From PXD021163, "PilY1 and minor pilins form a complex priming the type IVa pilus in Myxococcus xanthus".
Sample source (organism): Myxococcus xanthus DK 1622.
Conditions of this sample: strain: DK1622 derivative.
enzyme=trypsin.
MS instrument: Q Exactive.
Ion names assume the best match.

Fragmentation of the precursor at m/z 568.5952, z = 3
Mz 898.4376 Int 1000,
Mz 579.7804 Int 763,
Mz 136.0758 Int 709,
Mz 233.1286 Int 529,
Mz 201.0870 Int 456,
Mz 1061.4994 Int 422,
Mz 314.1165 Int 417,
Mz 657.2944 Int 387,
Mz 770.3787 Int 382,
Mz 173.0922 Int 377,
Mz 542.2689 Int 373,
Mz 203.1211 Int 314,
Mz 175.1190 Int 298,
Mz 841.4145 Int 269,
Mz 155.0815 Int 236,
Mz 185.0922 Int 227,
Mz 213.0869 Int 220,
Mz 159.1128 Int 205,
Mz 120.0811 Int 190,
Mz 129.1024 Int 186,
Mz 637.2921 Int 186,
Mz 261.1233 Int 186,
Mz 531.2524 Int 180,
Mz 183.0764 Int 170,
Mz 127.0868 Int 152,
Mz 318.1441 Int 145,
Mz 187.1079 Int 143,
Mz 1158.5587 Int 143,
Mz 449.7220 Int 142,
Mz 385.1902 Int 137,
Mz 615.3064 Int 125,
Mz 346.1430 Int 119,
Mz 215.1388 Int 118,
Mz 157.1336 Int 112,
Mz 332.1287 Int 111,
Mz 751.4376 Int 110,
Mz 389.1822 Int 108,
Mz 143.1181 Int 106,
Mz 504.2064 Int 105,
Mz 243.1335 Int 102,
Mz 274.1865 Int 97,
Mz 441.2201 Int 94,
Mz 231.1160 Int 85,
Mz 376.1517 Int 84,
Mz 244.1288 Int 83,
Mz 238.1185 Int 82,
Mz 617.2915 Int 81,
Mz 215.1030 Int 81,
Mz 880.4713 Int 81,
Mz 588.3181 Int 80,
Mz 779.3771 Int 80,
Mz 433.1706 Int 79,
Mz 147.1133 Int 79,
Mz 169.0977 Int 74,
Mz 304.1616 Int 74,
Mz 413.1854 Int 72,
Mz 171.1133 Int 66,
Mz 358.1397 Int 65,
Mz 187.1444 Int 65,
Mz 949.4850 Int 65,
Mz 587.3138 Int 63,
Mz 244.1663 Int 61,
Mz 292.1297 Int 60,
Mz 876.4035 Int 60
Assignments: y1 +R at 175.1190 | y2 +E at 304.1616 | y3 +H at 441.2201 | y4 +T at 542.2689 | y5 +D at 657.2944 | y6 +L at 770.3787 | y7 +A at 841.4145 | y8 +G at 898.4376 | y8 2+ at 449.7220 | y9 +Y at 1061.4994 | y9 2+ at 531.2524 | y10 +P at 1158.5587 | y10 2+ at 579.7804 | y11 2+ +D at 637.2921 | b2 +EA at 201.0870 | b3 +M at 332.1287 | b2-H2O at 183.0764 | b3-H2O at 314.1165 | b4-H2O at 413.1854 | a2 at 173.0922 | int DP-CO at 185.0922 | int VD-CO at 187.1079 | int MV-CO at 203.1211 | int DP at 213.0869 | int VD at 215.1030 | int MV at 231.1160 | int PY-CO at 233.1286 | int PY at 261.1233 | int YGA at 292.1297 | int PYG at 318.1441 | int MVD at 346.1430 | int DPY at 376.1517 | int PYGA at 389.1822 | int DPYG at 433.1706 | int PYGALD at 617.2915 | imm. Y at 136.0758
Peptide call: EAMVDPYGALDTHER
Probability: 0.99
Chemical formula: C72H110N20O26S
Monoisotopic mass: 1702.7621 Da
Error: +1.0 ppm
Share of listed intensity explained: 76%
Bonds covered: 13 of 14
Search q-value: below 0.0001
Observed mass: 1702.764 Da